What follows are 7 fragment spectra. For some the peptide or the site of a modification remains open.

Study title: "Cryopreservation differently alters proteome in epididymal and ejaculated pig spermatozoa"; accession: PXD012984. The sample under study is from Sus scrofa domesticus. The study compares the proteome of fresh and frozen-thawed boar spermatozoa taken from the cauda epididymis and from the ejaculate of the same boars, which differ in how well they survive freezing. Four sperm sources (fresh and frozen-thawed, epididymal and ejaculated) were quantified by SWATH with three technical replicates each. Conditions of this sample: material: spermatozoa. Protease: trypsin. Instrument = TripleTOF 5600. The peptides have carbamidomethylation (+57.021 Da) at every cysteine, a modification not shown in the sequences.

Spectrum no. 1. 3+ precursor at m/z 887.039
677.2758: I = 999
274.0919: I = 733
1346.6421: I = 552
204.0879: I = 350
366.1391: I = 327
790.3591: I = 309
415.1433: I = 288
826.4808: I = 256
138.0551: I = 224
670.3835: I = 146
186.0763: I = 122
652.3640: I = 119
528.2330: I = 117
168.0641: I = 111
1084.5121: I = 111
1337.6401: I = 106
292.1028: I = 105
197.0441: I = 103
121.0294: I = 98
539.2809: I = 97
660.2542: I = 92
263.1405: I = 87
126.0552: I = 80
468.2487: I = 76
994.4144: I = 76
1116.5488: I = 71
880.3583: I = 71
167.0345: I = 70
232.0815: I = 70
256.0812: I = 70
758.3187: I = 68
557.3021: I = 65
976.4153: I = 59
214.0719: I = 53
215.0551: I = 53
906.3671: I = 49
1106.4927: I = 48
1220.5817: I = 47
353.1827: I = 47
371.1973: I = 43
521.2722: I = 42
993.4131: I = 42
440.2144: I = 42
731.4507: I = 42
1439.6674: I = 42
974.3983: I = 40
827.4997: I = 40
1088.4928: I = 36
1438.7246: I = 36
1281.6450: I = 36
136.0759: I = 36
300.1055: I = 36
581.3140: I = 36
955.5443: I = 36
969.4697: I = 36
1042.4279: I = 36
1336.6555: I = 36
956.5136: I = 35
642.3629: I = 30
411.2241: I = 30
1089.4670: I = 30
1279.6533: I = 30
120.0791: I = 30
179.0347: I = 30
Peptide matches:
  EGLASVLPSDDPF with O-linked sugar of composition HexNAc2Hex2NeuAc2 (+1312.455 Da); the site is not settled | 0.90
Ions assigned:
677.2758: I = 999 (y6)
274.0919: I = 733 (ox NeuAc-H2O)
1346.6421: I = 552 (Y0)
204.0879: I = 350 (ox HexNAc)
366.1391: I = 327 (ox HexHexNAc)
790.3591: I = 309 (y7)
415.1433: I = 288 (int PSDD)
826.4808: I = 256 (none)
138.0551: I = 224 (ox HexNAc fragment)
670.3835: I = 146 (b7)
186.0763: I = 122 (ox HexNAc-H2O)
652.3640: I = 119 (b7-H2O)
528.2330: I = 117 (none)
168.0641: I = 111 (ox HexNAc-2H2O)
1084.5121: I = 111 (b11)
1337.6401: I = 106 (none)
292.1028: I = 105 (ox NeuAc)
197.0441: I = 103 (none)
121.0294: I = 98 (none)
539.2809: I = 97 (b6-H2O)
660.2542: I = 92 (none)
263.1405: I = 87 (y2)
126.0552: I = 80 (none)
468.2487: I = 76 (none)
994.4144: I = 76 (none)
1116.5488: I = 71 (none)
880.3583: I = 71 (none)
167.0345: I = 70 (none)
232.0815: I = 70 (none)
256.0812: I = 70 (none)
758.3187: I = 68 (none)
557.3021: I = 65 (b6)
976.4153: I = 59 (none)
214.0719: I = 53 (none)
215.0551: I = 53 (none)
906.3671: I = 49 (none)
1106.4927: I = 48 (none)
1220.5817: I = 47 (none)
353.1827: I = 47 (b4-H2O)
371.1973: I = 43 (b4)
521.2722: I = 42 (none)
993.4131: I = 42 (none)
440.2144: I = 42 (b5-H2O)
731.4507: I = 42 (none)
1439.6674: I = 42 (none)
974.3983: I = 40 (none)
827.4997: I = 40 (none)
1088.4928: I = 36 (none)
1438.7246: I = 36 (none)
1281.6450: I = 36 (none)
136.0759: I = 36 (none)
300.1055: I = 36 (none)
581.3140: I = 36 (none)
955.5443: I = 36 (none)
969.4697: I = 36 (b10)
1042.4279: I = 36 (none)
1336.6555: I = 36 (none)
956.5136: I = 35 (none)
642.3629: I = 30 (none)
411.2241: I = 30 (none)
1089.4670: I = 30 (none)
1279.6533: I = 30 (none)
120.0791: I = 30 (immonium F)
179.0347: I = 30 (none)

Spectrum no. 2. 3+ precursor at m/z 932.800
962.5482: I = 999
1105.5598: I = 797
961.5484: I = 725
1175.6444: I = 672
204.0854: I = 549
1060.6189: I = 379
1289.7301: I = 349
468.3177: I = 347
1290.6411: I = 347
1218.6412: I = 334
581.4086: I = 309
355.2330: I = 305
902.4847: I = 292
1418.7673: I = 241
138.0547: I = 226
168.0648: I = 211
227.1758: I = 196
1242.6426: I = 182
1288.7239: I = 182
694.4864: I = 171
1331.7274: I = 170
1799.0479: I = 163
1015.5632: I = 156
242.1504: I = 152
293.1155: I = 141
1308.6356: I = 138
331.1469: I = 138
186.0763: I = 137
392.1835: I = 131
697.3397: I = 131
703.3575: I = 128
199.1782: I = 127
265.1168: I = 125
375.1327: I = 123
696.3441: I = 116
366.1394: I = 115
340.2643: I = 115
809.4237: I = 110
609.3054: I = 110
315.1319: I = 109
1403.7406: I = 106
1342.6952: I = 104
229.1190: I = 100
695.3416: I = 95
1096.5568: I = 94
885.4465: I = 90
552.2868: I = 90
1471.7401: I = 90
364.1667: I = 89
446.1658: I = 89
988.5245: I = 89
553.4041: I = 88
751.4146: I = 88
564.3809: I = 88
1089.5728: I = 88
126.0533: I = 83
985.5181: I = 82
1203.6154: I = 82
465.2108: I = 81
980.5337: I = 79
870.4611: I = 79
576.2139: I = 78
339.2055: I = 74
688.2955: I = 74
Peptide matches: not identified

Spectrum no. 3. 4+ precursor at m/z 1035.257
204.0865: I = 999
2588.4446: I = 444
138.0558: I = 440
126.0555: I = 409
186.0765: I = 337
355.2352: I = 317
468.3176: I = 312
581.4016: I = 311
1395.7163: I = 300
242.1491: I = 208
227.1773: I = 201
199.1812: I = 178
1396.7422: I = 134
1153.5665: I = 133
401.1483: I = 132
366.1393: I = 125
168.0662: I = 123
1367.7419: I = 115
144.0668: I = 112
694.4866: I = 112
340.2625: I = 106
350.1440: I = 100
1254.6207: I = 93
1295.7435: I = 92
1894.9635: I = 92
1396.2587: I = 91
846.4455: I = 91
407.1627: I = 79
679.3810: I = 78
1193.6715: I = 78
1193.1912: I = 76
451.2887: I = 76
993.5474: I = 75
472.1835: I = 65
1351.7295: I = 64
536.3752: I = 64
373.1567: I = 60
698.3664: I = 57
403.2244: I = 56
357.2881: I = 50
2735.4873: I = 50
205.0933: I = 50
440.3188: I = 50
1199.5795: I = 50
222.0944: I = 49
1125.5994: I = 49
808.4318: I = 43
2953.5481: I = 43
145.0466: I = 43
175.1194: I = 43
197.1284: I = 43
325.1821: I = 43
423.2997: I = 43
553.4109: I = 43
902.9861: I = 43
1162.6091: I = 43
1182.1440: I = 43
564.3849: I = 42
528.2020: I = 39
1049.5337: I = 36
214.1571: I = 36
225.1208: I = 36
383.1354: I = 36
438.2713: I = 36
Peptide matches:
  IILQILPLNLTCGKEYLEVR carrying about 1753 Da of N-glycan of unsettled composition | 0.90
Ions assigned:
204.0865: I = 999 (ox HexNAc)
2588.4446: I = 444 (Y1)
138.0558: I = 440 (ox HexNAc fragment)
126.0555: I = 409 (none)
186.0765: I = 337 (ox HexNAc-H2O)
355.2352: I = 317 (int ILQ)
468.3176: I = 312 (b4)
581.4016: I = 311 (b5)
1395.7163: I = 300 (none)
242.1491: I = 208 (int LQ)
227.1773: I = 201 (b2)
199.1812: I = 178 (a2)
1396.7422: I = 134 (none)
1153.5665: I = 133 (y9)
401.1483: I = 132 (none)
366.1393: I = 125 (ox HexHexNAc)
168.0662: I = 123 (ox HexNAc-2H2O)
1367.7419: I = 115 (Y1+Fuc^2)
144.0668: I = 112 (ox HexNAc fragment)
694.4866: I = 112 (b6)
340.2625: I = 106 (b3)
350.1440: I = 100 (none)
1254.6207: I = 93 (y10)
1295.7435: I = 92 (none)
1894.9635: I = 92 (none)
1396.2587: I = 91 (Y2^2)
846.4455: I = 91 (y14^2)
407.1627: I = 79 (none)
679.3810: I = 78 (y5)
1193.6715: I = 78 (none)
1193.1912: I = 76 (Y0^2)
451.2887: I = 76 (b4-NH3)
993.5474: I = 75 (y8)
472.1835: I = 65 (none)
1351.7295: I = 64 (none)
536.3752: I = 64 (none)
373.1567: I = 60 (none)
698.3664: I = 57 (none)
403.2244: I = 56 (y3)
357.2881: I = 50 (none)
2735.4873: I = 50 (none)
205.0933: I = 50 (none)
440.3188: I = 50 (none)
1199.5795: I = 50 (none)
222.0944: I = 49 (none)
1125.5994: I = 49 (none)
808.4318: I = 43 (y6)
2953.5481: I = 43 (Y3)
145.0466: I = 43 (none)
175.1194: I = 43 (y1)
197.1284: I = 43 (none)
325.1821: I = 43 (none)
423.2997: I = 43 (none)
553.4109: I = 43 (a5)
902.9861: I = 43 (y15^2)
1162.6091: I = 43 (none)
1182.1440: I = 43 (none)
564.3849: I = 42 (b5-NH3)
528.2020: I = 39 (ox Hex2HexNAc)
1049.5337: I = 36 (none)
214.1571: I = 36 (int LQ-CO)
225.1208: I = 36 (none)
383.1354: I = 36 (none)
438.2713: I = 36 (int LPLN)

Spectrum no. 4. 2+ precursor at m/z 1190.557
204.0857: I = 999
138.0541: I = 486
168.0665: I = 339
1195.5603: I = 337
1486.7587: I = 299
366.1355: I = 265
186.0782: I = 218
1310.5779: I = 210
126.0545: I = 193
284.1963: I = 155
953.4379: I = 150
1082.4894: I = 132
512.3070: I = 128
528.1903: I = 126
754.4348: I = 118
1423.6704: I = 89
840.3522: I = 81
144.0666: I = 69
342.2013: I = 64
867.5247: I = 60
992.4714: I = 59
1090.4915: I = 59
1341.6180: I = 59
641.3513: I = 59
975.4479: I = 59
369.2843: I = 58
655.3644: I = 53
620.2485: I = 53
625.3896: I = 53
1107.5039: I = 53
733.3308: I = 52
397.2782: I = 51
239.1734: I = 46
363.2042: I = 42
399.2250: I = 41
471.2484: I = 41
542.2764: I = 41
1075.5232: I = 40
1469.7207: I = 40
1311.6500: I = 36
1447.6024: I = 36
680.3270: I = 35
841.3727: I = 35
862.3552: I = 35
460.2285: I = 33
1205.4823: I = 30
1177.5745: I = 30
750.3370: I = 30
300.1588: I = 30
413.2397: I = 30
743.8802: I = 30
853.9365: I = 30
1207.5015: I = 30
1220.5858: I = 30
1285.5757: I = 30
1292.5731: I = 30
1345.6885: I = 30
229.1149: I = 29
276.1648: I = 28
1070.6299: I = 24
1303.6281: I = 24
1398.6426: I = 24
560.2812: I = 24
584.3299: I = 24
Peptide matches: no peptide assigned

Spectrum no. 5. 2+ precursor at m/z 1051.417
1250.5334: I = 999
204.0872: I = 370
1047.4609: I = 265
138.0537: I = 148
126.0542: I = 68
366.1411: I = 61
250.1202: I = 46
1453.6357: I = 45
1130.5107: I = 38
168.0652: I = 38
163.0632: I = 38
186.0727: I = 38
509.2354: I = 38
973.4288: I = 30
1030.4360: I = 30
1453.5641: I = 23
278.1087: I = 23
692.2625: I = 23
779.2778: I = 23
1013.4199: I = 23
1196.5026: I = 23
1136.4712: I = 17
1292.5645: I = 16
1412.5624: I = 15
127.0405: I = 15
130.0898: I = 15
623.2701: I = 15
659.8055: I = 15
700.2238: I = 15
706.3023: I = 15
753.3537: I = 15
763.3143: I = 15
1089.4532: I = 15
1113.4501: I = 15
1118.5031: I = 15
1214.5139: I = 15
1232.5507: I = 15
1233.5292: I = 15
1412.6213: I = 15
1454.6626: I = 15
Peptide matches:
  NYFN[Glycan:HexNAc2Hex4]CTTK | 0.90
Mods: an N-glycan of composition HexNAc2Hex4 on N4
Ions assigned:
1250.5334: I = 999 (Y1)
204.0872: I = 370 (ox HexNAc)
1047.4609: I = 265 (Y0)
138.0537: I = 148 (ox HexNAc fragment)
126.0542: I = 68 (none)
366.1411: I = 61 (ox HexHexNAc)
250.1202: I = 46 (a2)
1453.6357: I = 45 (Y2)
1130.5107: I = 38 (none)
168.0652: I = 38 (ox HexNAc-2H2O)
163.0632: I = 38 (none)
186.0727: I = 38 (ox HexNAc-H2O)
509.2354: I = 38 (y4)
973.4288: I = 30 (none)
1030.4360: I = 30 (none)
1453.5641: I = 23 (none)
278.1087: I = 23 (b2)
692.2625: I = 23 (none)
779.2778: I = 23 (none)
1013.4199: I = 23 (none)
1196.5026: I = 23 (none)
1136.4712: I = 17 (none)
1292.5645: I = 16 (none)
1412.5624: I = 15 (none)
127.0405: I = 15 (none)
130.0898: I = 15 (none)
623.2701: I = 15 (y5)
659.8055: I = 15 (none)
700.2238: I = 15 (none)
706.3023: I = 15 (none)
753.3537: I = 15 (none)
763.3143: I = 15 (none)
1089.4532: I = 15 (none)
1113.4501: I = 15 (none)
1118.5031: I = 15 (none)
1214.5139: I = 15 (none)
1232.5507: I = 15 (none)
1233.5292: I = 15 (none)
1412.6213: I = 15 (none)
1454.6626: I = 15 (none)

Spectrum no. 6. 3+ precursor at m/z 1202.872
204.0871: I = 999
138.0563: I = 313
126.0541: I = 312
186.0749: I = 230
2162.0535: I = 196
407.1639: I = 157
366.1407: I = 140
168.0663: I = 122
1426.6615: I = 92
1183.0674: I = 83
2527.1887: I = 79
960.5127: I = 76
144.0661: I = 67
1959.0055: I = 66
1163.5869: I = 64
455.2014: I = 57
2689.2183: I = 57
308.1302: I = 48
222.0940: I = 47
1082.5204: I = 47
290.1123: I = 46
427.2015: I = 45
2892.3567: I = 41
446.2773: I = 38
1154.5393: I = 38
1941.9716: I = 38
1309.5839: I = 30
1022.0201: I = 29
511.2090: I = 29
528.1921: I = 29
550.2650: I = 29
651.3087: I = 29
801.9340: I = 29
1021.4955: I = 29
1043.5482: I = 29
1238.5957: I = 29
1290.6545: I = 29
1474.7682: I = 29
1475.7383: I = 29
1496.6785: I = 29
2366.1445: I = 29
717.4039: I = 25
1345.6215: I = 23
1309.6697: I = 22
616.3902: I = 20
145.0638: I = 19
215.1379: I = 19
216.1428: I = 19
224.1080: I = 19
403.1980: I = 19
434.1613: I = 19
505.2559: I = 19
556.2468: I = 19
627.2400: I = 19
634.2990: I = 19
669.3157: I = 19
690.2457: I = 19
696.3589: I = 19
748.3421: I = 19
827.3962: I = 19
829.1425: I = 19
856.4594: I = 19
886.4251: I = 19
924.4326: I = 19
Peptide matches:
  GSYFITSKDNETGITGIR plus an N-glycan near 1648 Da; its composition is open | 0.90
Ions assigned:
204.0871: I = 999 (ox HexNAc)
138.0563: I = 313 (ox HexNAc fragment)
126.0541: I = 312 (none)
186.0749: I = 230 (ox HexNAc-H2O)
2162.0535: I = 196 (Y1)
407.1639: I = 157 (none)
366.1407: I = 140 (ox HexHexNAc)
168.0663: I = 122 (ox HexNAc-2H2O)
1426.6615: I = 92 (none)
1183.0674: I = 83 (Y2^2)
2527.1887: I = 79 (Y3)
960.5127: I = 76 (y9)
144.0661: I = 67 (ox HexNAc fragment)
1959.0055: I = 66 (Y0)
1163.5869: I = 64 (none)
455.2014: I = 57 (b4)
2689.2183: I = 57 (Y4)
308.1302: I = 48 (b3)
222.0940: I = 47 (none)
1082.5204: I = 47 (none)
290.1123: I = 46 (b3-H2O)
427.2015: I = 45 (a4)
2892.3567: I = 41 (none)
446.2773: I = 38 (y4)
1154.5393: I = 38 (none)
1941.9716: I = 38 (none)
1309.5839: I = 30 (none)
1022.0201: I = 29 (none)
511.2090: I = 29 (none)
528.1921: I = 29 (ox Hex2HexNAc)
550.2650: I = 29 (b5-H2O)
651.3087: I = 29 (b6-H2O)
801.9340: I = 29 (none)
1021.4955: I = 29 (none)
1043.5482: I = 29 (none)
1238.5957: I = 29 (none)
1290.6545: I = 29 (y12)
1474.7682: I = 29 (none)
1475.7383: I = 29 (none)
1496.6785: I = 29 (b14-NH3)
2366.1445: I = 29 (none)
717.4039: I = 25 (none)
1345.6215: I = 23 (none)
1309.6697: I = 22 (none)
616.3902: I = 20 (none)
145.0638: I = 19 (none)
215.1379: I = 19 (int IT)
216.1428: I = 19 (none)
224.1080: I = 19 (none)
403.1980: I = 19 (none)
434.1613: I = 19 (none)
505.2559: I = 19 (none)
556.2468: I = 19 (none)
627.2400: I = 19 (none)
634.2990: I = 19 (none)
669.3157: I = 19 (b6)
690.2457: I = 19 (none)
696.3589: I = 19 (y13^2)
748.3421: I = 19 (b14-H2O^2)
827.3962: I = 19 (b16-H2O^2)
829.1425: I = 19 (none)
856.4594: I = 19 (none)
886.4251: I = 19 (none)
924.4326: I = 19 (none)

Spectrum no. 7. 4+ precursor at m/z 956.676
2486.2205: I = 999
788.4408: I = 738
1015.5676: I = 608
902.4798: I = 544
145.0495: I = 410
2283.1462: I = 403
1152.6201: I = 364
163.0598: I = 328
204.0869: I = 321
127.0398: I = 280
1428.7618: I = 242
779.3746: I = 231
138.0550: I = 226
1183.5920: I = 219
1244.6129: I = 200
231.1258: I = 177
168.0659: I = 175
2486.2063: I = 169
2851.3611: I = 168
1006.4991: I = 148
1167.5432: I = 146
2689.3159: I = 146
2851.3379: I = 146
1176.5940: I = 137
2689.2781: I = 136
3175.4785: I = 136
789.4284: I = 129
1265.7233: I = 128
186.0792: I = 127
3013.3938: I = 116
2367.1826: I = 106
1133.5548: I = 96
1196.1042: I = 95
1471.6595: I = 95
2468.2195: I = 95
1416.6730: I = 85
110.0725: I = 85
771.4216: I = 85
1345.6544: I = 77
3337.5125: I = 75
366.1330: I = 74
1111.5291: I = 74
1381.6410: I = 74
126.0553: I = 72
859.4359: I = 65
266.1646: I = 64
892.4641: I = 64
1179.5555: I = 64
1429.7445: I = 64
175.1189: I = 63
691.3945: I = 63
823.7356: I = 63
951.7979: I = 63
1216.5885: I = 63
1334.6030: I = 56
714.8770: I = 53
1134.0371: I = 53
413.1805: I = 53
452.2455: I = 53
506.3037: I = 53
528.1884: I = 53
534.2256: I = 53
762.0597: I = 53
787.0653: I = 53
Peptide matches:
  KHWN[Glycan:HexNAc2Hex7]SSDYLHLNPANFAIR | 0.90
Mods: an N-glycan of composition HexNAc2Hex7 on N4
Ions assigned:
2486.2205: I = 999 (Y1)
788.4408: I = 738 (y7)
1015.5676: I = 608 (y9)
902.4798: I = 544 (y8)
145.0495: I = 410 (none)
2283.1462: I = 403 (Y0)
1152.6201: I = 364 (y10)
163.0598: I = 328 (none)
204.0869: I = 321 (ox HexNAc)
127.0398: I = 280 (none)
1428.7618: I = 242 (y12)
779.3746: I = 231 (none)
138.0550: I = 226 (ox HexNAc fragment)
1183.5920: I = 219 (none)
1244.6129: I = 200 (none)
231.1258: I = 177 (none)
168.0659: I = 175 (ox HexNAc-2H2O)
2486.2063: I = 169 (none)
2851.3611: I = 168 (Y3)
1006.4991: I = 148 (none)
1167.5432: I = 146 (none)
2689.3159: I = 146 (Y2)
2851.3379: I = 146 (none)
1176.5940: I = 137 (none)
2689.2781: I = 136 (none)
3175.4785: I = 136 (Y5)
789.4284: I = 129 (none)
1265.7233: I = 128 (y11)
186.0792: I = 127 (ox HexNAc-H2O)
3013.3938: I = 116 (Y4)
2367.1826: I = 106 (none)
1133.5548: I = 96 (none)
1196.1042: I = 95 (none)
1471.6595: I = 95 (none)
2468.2195: I = 95 (none)
1416.6730: I = 85 (none)
110.0725: I = 85 (immonium H)
771.4216: I = 85 (y7-NH3)
1345.6544: I = 77 (none)
3337.5125: I = 75 (none)
366.1330: I = 74 (ox HexHexNAc)
1111.5291: I = 74 (none)
1381.6410: I = 74 (b11)
126.0553: I = 72 (none)
859.4359: I = 65 (y15^2)
266.1646: I = 64 (b2)
892.4641: I = 64 (none)
1179.5555: I = 64 (none)
1429.7445: I = 64 (none)
175.1189: I = 63 (y1)
691.3945: I = 63 (y6)
823.7356: I = 63 (none)
951.7979: I = 63 (none)
1216.5885: I = 63 (none)
1334.6030: I = 56 (none)
714.8770: I = 53 (y12^2)
1134.0371: I = 53 (none)
413.1805: I = 53 (none)
452.2455: I = 53 (b3)
506.3037: I = 53 (y4)
528.1884: I = 53 (ox Hex2HexNAc)
534.2256: I = 53 (none)
762.0597: I = 53 (none)
787.0653: I = 53 (none)